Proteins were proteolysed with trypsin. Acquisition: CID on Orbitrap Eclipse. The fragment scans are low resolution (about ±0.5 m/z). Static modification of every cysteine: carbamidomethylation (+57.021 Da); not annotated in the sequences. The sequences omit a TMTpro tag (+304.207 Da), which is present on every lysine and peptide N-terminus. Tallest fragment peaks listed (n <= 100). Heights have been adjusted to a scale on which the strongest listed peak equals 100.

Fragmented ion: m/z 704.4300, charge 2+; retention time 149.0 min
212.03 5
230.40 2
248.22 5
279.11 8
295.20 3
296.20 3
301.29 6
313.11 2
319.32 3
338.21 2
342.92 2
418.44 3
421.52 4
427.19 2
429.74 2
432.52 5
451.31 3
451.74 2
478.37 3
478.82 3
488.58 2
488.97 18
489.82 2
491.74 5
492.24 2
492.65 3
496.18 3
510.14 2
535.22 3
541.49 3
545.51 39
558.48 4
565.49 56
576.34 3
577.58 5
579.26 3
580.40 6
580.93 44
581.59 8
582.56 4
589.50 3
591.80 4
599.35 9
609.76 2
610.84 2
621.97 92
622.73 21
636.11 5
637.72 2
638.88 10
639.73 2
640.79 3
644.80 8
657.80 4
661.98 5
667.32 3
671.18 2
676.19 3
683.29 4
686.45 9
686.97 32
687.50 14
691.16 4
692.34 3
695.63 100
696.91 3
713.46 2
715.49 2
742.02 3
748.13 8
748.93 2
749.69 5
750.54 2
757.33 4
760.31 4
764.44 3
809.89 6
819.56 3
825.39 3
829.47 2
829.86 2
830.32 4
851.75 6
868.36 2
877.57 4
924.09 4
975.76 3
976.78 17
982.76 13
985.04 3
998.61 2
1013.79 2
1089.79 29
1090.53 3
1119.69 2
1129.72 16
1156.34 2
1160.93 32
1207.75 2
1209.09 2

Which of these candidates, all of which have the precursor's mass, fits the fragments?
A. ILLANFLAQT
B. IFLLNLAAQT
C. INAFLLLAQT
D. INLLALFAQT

Choice A, ILLANFLAQT. Matched fragment ions of the b and y series: 13 for A, 6 for B, 9 for C and 7 for D.

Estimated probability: 99%
Labelled peaks: parent-H2O^2+ at 695.63; b8 at 1160.93; b7 at 1089.79; b6 at 976.78; a4 at 687.50; b3 at 644.80; y3-H2O at 301.29; y2 at 248.22; y4 at 432.52; y8 at 877.57; y3 at 319.32; b1 at 418.44; y7 at 764.44